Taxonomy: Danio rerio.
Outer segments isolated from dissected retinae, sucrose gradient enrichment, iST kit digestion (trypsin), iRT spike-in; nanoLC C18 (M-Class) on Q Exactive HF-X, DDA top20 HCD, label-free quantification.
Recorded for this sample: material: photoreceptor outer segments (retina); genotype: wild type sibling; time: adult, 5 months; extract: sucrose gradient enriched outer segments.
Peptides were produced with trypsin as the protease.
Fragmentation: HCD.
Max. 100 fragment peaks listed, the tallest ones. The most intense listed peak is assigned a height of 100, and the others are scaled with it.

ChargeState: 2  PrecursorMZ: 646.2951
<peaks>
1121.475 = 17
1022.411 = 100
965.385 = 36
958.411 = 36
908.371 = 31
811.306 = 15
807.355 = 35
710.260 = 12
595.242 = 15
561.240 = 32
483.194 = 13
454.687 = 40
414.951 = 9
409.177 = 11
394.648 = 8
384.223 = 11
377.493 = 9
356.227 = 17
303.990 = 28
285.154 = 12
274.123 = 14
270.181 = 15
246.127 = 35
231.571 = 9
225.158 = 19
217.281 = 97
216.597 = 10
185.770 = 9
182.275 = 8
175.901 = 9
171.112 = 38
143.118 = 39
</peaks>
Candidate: GLVGGPTDADM(+15.99)DK
Conf.: almost certain
PTMs: oxidation on M11
Theoretical neutral mass: 1290.5762 Da
Matched intensity: 60%
Backbone bonds with an ion: 8 of 12
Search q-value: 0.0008
Protein: Cystatin C (amyloid angiopathy and cerebral hemorrhage) (cst3, B8A4C9)
Position in protein: 20-32
Protein's organism: Danio rerio
Measured neutral mass: 1290.576 Da
Specificity: one end was not made by the enzyme
Order not fixed by the main ion series: G1-L2, A9-D10, M11-K13
Explained peaks:
143.118 → a2
171.112 → b2
270.181 → b3
356.227 → a5
384.223 → b5
409.177 → y3
454.687 → y8^2+
483.194 → y9^2+
561.240 → y11^2+
595.242 → y5
710.260 → y6
811.306 → y7
908.371 → y8
958.411 → y10-CH4SO
965.385 → y9
1022.411 → y10
1121.475 → y11